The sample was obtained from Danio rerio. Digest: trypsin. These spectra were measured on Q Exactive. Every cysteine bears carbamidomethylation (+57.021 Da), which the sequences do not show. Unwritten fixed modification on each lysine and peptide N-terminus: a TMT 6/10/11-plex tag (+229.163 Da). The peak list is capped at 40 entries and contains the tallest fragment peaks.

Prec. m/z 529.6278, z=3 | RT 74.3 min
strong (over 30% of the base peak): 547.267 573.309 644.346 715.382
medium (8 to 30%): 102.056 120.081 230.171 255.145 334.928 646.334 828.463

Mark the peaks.
547.267 y5
646.334 y6
573.309 b3
644.346 b4
715.382 b5
828.463 b6
255.145 y2-17
230.171 whole tag

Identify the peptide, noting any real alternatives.
DLDAAILVGSMPR [almost certain]

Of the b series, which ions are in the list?
b3, b4, b5 and b6.

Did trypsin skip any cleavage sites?
There are none.